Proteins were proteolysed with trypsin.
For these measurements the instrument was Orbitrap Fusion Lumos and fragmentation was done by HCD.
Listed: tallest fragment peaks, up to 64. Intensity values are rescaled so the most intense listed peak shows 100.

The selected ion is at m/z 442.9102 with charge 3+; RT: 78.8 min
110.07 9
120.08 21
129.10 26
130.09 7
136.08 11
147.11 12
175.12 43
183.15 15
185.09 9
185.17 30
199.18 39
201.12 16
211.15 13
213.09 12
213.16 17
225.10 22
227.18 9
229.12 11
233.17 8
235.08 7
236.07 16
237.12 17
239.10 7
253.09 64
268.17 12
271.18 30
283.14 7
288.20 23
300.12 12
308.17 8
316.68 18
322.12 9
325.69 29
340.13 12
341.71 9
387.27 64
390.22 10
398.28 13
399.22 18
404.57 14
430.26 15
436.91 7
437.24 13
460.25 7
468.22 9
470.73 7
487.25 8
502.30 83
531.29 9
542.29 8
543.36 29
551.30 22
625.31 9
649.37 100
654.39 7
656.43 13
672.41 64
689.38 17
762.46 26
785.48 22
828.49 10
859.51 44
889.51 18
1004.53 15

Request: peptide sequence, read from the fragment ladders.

The precursor at m/z 442.9102, charge 3+, has a neutral mass of 1325.709 Da.

Take water plus a proton (19.018) as the start and read the y series from the C-terminus:
y1 175.12: +156.10 = R
y2 288.20: +113.08 = L/I
y3 387.27: +99.07 = V
y4 502.30: +115.03 = D
y5 649.37: +147.07 = F
y6 762.46: +113.09 = L/I
y7 859.51: +97.05 = P
Spacing between the final y ion and MH+: 467.21 = an unresolved gap

Reading from the N-terminal end, the b series starts at a proton (1.007):
b2 253.09: +252.08 = a gap that could be D + H
b3 340.13: +87.04 = S
b4 468.22: +128.09 = K

From these steps alone: {252.08}SKPLFDVLR. I and L are not distinguished.

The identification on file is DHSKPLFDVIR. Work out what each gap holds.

252.08: DH, 252.086 by calculation
Peptide mass: 1325.709 Da (calculated).

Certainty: high, 99%
Assigned peaks: 175.12 (y1), 288.20 (y2), 387.27 (y3), 502.30 (y4), 649.37 (y5), 762.46 (y6), 859.51 (y7), 430.26 (y7^2), 404.57 (y10^3), 253.09 (b2), 340.13 (b3), 468.22 (b4), 283.14 (b5^2), 470.73 (b8^2), 271.18 (y2-17), 235.08 (b2-18), 322.12 (b3-18), 225.10 (a2), 436.91 (p-18^3), 183.15 (int(PL-28)), 185.17 (int(VI-28)), 211.15 (int(PL)), 213.16 (int(VI)), 110.07 (immonium H), 120.08 (immonium F)